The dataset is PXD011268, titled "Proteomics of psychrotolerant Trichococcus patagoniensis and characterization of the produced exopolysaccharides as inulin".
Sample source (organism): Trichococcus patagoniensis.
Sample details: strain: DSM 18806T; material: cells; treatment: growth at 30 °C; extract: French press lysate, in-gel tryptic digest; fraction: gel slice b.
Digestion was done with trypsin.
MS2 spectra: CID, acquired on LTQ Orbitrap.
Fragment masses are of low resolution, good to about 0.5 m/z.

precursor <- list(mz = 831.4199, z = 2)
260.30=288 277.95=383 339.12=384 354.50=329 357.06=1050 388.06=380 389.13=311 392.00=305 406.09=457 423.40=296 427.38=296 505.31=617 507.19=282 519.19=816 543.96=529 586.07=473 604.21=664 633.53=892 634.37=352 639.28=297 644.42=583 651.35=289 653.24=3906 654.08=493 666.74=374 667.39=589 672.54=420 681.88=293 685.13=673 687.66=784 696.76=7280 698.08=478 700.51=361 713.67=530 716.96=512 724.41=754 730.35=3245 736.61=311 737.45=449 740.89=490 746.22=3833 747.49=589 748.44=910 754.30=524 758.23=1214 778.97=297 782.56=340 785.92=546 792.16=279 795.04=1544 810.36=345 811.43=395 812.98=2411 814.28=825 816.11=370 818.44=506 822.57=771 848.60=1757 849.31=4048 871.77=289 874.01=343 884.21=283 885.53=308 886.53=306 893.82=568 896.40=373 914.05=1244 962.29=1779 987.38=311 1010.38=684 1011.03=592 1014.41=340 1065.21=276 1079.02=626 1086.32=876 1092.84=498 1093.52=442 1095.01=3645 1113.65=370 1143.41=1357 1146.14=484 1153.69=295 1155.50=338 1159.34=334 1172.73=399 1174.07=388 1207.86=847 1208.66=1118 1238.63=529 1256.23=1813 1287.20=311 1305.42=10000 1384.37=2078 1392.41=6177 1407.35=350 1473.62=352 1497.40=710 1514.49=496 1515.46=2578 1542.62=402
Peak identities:
277.95 → y2+ +MK
406.09 → y3+ +Q
519.19 → y4+ +I
748.44 → y6+ +ND
849.31 → y7+ +T
962.29 → y8+ +L
1208.66 → y10+ +DM
1305.42 → y11+ +P
653.24 → y11++
1392.41 → y12+ +S
696.76 → y12++
746.22 → y13++ +V
357.06 → b4+
812.98 → b8+
914.05 → b9+ +T
1143.41 → b11+ +ND
1256.23 → b12+ +I
1384.37 → b13+ +Q
1515.46 → b14+ +M
388.06 → y3-H2O+
339.12 → b4-H2O+
795.04 → b8-H2O+
896.40 → b9-H2O+
1010.38 → b10-H2O+
Possible identities:
  GLVSPDMLTNDIQMK (0.99)
Mods: none; Elemental formula: C70H120N18O24S2; Calculated monoisotopic mass: 1660.8164 Da; Error: +5.3 ppm; Species: Trichococcus patagoniensis